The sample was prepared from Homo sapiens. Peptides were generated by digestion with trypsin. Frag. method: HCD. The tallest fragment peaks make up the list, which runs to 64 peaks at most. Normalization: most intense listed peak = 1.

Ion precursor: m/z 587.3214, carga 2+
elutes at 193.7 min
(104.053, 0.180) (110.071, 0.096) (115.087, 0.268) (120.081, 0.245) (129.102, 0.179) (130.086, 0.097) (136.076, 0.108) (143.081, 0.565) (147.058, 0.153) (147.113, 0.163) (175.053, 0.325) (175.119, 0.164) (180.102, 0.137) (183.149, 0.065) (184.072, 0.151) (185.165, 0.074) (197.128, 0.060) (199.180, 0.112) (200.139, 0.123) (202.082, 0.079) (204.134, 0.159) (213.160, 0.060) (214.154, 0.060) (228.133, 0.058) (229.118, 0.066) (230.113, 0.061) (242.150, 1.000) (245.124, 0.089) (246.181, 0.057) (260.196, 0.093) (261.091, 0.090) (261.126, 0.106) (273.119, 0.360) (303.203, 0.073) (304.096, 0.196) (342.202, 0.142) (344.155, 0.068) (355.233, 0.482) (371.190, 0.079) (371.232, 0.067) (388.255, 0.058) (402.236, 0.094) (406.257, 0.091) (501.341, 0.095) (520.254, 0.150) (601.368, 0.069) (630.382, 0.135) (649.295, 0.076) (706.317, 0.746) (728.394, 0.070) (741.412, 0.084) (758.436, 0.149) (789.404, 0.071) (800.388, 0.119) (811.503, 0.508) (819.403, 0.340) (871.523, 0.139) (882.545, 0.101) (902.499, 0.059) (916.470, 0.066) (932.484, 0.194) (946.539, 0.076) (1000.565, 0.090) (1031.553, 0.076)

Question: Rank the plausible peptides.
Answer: [+43.0058]-VVLLGEGC[+57.0215]VGK - 99%

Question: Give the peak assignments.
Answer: 147.11 y1; 204.13 y2; 303.20 y3; 520.25 y5; 649.30 y6; 706.32 y7; 819.40 y8; 932.48 y9; 1031.55 y10; 143.08 b1; 242.15 b2; 355.23 b3; 129.10 y1-H2O; 130.09 y1-NH3; 115.09 a1; 214.15 a2; 185.17 int. VL-CO; 213.16 int. VL

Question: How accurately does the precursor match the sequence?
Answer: m/z (calc) = 587.3184; error = +5.0 ppm.

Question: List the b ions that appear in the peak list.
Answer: b1, b2 and b3.

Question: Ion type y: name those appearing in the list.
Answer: y1, y2, y3, y5, y6, y7, y8, y9 and y10.

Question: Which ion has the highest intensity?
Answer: The ion b2 accounts for m/z 242.150: the first 2 residues (VV), charge 1+.